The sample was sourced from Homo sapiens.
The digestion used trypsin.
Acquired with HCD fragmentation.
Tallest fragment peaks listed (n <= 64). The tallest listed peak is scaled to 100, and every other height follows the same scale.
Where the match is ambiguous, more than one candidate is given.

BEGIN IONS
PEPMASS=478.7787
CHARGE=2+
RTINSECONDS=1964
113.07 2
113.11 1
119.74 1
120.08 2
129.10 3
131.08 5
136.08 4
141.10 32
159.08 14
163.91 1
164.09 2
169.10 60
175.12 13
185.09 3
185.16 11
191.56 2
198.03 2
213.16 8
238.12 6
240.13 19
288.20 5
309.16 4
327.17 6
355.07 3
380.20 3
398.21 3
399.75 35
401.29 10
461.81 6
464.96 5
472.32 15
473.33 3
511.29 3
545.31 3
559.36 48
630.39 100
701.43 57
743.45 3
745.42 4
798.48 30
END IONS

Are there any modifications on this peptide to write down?
No modification to report.

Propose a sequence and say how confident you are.
ASPAASALIR
Probability: 99%

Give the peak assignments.
131.08 -> a_2, 141.10 -> PA-CO internal, 159.08 -> b_2, 169.10 -> PA internal, 175.12 -> y_1, 185.09 -> SP internal, 238.12 -> b_3-H2O, 240.13 -> PAA internal, 288.20 -> y_2, 309.16 -> b_4-H2O, 327.17 -> b_4, 380.20 -> b_5-H2O, 398.21 -> b_5, 399.75 -> y_8^2, 401.29 -> y_3, 472.32 -> y_4, 511.29 -> PAASAL internal, 559.36 -> y_5, 630.39 -> y_6, 701.43 -> y_7, 798.48 -> y_8

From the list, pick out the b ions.
b2, b4 and b5.

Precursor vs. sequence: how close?
By calculation the m/z is 478.7798, which means an error of -2.3 ppm.